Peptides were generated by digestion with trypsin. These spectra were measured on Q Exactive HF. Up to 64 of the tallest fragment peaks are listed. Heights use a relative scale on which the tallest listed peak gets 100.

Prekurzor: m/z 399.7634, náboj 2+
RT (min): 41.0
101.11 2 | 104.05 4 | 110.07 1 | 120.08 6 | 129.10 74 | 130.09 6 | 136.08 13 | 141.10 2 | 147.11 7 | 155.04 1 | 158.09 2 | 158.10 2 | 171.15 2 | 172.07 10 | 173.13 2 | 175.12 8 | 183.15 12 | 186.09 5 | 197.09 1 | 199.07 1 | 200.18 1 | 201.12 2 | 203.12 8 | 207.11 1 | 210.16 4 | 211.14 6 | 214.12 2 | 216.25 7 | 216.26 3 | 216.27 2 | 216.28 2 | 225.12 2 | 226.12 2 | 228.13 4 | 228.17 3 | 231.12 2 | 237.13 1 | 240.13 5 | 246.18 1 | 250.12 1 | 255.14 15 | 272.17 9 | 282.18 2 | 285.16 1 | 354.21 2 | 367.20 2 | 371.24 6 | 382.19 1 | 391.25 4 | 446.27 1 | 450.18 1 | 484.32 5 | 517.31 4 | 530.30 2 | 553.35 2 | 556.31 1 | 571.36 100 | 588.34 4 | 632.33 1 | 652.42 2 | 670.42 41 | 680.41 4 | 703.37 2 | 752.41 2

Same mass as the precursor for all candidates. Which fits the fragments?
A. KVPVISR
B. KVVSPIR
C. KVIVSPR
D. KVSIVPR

D, which is KVSIVPR. The b and y ions that match come to 4 for A, 4 for B, 5 for C and 7 for D.

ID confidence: 99%
Peak assignments: a1 (101.11), y1-NH3 (158.09), int(SI-CO) (173.13), y1 (175.12), a2 (200.18), int(SI) (201.12), b2-H2O (210.16), b2-NH3 (211.14), b2 (228.17), y2-NH3 (255.14), y2 (272.17), y3-NH3 (354.21), y3 (371.24), parent-NH3++ (391.25), y4 (484.32), y5-H2O (553.35), y5 (571.36), y6-H2O (652.42), y6 (670.42)